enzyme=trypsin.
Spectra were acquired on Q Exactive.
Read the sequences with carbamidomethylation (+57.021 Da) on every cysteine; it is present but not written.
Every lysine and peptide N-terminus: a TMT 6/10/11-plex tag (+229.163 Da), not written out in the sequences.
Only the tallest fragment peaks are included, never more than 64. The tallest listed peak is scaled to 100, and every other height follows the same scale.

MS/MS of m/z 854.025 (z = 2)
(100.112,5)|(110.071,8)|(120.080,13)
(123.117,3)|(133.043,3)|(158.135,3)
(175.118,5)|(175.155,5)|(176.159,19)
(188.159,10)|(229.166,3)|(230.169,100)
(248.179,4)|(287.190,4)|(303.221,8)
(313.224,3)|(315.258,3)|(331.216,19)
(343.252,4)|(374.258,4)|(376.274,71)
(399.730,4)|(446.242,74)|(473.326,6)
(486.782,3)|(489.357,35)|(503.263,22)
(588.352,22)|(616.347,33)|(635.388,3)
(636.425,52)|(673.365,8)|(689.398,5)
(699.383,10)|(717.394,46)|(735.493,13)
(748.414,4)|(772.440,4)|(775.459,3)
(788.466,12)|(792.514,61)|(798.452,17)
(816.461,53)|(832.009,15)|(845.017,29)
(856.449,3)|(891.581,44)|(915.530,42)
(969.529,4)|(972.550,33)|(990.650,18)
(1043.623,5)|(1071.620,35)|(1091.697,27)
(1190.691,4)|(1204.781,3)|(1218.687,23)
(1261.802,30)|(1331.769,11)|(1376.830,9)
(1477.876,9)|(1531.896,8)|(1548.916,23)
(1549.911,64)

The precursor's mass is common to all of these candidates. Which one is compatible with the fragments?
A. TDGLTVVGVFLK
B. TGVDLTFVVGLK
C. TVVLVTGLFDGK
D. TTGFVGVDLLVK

A, which is TDGLTVVGVFLK. Compare the matched b and y ions: 22 for A, 8 for B, 4 for C and 4 for D.

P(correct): 0.99
Peak annotations: 120.080: F immonium; 230.169: intact tag; 303.221: a1; 331.216: b1; 376.274: y1; 446.242: b2; 489.357: y2; 503.263: b3; 588.352: a4; 616.347: b4; 636.425: y3; 689.398: a5; 699.383: b5-H2O; 717.394: b5; 735.493: y4; 788.466: a6; 792.514: y5; 798.452: b6-H2O; 816.461: b6; 845.017: p-H2O++; 891.581: y6; 915.530: b7; 972.550: b8; 990.650: y7; 1043.623: a9; 1071.620: b9; 1091.697: y8; 1190.691: a10; 1204.781: y9; 1218.687: b10; 1261.802: y10; 1331.769: b11; 1376.830: y11